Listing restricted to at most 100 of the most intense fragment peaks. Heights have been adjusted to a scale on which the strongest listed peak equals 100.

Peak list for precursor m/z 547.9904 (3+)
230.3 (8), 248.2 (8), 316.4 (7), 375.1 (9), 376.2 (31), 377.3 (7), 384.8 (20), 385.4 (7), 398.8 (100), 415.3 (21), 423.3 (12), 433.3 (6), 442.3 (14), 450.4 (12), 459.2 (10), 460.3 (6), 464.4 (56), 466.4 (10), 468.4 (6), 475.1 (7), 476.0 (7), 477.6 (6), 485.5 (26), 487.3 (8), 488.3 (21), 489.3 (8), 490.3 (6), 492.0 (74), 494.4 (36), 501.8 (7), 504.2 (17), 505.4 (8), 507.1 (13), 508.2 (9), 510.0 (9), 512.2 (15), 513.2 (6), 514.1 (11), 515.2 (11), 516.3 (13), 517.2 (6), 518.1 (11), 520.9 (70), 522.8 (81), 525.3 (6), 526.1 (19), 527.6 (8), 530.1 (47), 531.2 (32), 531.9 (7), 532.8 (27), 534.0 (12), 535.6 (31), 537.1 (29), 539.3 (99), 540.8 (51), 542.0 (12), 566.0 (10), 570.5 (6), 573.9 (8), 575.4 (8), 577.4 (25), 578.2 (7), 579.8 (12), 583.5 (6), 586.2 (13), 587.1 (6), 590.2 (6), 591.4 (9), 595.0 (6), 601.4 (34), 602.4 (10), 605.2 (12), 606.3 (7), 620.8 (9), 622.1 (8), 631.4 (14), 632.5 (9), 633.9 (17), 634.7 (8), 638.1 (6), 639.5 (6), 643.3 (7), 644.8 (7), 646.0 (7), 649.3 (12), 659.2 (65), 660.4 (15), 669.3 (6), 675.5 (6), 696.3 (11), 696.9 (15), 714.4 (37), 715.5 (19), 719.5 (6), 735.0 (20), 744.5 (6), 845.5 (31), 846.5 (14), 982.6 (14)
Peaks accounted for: 375.1: y3 | 488.3: y4 | 601.4: y5 | 714.4: y6 | 845.5: y7 | 423.3: y7²⁺ | 982.6: y8 | 492.0: y8²⁺ | 415.3: b2 | 512.2: b3 | 398.8: b5²⁺ | 464.4: b6²⁺ | 520.9: b7²⁺ | 577.4: b8²⁺ | 633.9: b9²⁺ | 583.5: y5-H2O | 631.4: a4 | 489.3: y4 isotope | 513.2: b3 isotope | 602.4: y5 isotope | 715.5: y6 isotope | 846.5: y7 isotope
First choice: [TMT6plex]-GQPFHMLLLLSR isolated at M+1 (prob. 90%); [TMT6plex]-VIC[Carbamidomethyl]IPK[Acetyl]SITPSR (prob. 5%)
Modified residues: a TMT 6/10/11-plex tag on the N-terminus
Molecular formula: C73[13C]4H126N19[15N]O17S
Matched intensity: 34%
Bond coverage: 8 of 11
Measured neutral mass: 1640.949 Da (M+1 peak)
Order not fixed by the main ion series: G1-Q2, L10-R12

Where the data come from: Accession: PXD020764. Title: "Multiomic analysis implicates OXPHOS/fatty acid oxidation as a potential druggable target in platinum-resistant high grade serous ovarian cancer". This sample is of Homo sapiens origin. Cell lysates digested, acetyl-lysine peptides enriched with an antibody, TMT-10plex labelled with a pooled bridge channel, analysed by LC-MS/MS on an Orbitrap Fusion. Sample details: material: cells; health: high grade serous ovarian cancer; extract: acetyl-lysine peptide enrichment (acetylome); multiplexed conditions: cell line pairs (platinum-sensitive and resistant), carboplatin 8 h, 24 h or vehicle, plus bridge channel. Enzyme used for proteolysis: trypsin. Instrument and fragmentation method: Orbitrap Fusion, CID. The fragment scans are low resolution (about ±0.5 m/z).